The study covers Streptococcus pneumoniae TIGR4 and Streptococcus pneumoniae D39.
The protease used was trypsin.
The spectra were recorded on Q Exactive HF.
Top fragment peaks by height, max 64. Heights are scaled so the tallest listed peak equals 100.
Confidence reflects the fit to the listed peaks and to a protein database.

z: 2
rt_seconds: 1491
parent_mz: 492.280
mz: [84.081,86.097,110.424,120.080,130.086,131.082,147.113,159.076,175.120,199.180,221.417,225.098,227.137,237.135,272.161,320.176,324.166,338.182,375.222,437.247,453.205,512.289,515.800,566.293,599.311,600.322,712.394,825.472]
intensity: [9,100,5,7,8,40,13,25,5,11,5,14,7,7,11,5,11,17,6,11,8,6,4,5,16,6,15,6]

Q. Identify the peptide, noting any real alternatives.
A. SAILSHVEK (99%)

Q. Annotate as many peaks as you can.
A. [(147.113, "y1+"), (375.222, "y3+"), (512.289, "y4+"), (599.311, "y5+"), (712.394, "y6+"), (825.472, "y7+"), (159.076, "b2+"), (272.161, "b3+"), (130.086, "y1-NH3+"), (131.082, "a2+"), (225.098, "int SH"), (237.135, "int HV"), (324.166, "int SHV"), (338.182, "int LSH"), (437.247, "int LSHV"), (453.205, "int SHVE"), (84.081, "Imm-K-NH3"), (86.097, "Imm-L/I")]

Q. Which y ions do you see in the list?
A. y1, y3, y4, y5, y6 and y7.